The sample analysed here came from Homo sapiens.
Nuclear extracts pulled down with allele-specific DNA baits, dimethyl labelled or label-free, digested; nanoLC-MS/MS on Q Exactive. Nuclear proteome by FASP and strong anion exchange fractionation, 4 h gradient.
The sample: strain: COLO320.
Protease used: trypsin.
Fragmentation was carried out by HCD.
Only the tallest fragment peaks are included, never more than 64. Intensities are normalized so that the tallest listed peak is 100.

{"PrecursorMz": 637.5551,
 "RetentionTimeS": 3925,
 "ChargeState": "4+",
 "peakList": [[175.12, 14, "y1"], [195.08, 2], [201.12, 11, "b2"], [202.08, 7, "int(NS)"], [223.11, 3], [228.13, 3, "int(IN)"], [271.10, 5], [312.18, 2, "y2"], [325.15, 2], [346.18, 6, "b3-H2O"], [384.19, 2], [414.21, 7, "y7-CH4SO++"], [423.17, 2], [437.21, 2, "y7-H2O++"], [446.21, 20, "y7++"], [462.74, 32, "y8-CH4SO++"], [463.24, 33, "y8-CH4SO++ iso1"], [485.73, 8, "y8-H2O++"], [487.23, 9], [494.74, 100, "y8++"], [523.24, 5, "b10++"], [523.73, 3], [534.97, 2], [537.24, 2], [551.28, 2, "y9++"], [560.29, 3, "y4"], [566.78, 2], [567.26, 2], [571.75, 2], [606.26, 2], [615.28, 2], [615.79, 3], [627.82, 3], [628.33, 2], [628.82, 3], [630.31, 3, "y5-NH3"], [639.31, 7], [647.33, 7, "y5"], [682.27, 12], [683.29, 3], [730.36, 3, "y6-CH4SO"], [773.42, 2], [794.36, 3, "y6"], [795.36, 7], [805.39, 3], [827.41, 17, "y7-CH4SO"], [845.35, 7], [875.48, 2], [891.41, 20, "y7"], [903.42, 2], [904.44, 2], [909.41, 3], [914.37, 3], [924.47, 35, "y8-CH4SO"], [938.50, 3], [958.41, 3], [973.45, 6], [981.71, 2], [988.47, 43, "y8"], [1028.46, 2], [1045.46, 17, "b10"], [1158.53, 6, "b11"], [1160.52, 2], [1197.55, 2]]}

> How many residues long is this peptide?
It contains 23 residues.

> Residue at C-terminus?
R = arginine.

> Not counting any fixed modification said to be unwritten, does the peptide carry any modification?
Yes, as follows: oxidation on M18.

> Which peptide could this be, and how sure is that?
LSYPSHSSADINSSLPPM(+15.99)STFHR
Posterior probability: 0.99

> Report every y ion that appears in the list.
y1, y2, y4, y5, y6, y7, y8 and y9.

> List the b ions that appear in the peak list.
b2, b10 and b11.

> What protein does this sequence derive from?
Transcription factor 4 (TCF4, P15884), residues 263 to 285.

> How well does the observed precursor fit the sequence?
The computed m/z is 637.5538; the error is therefore +2.1 ppm.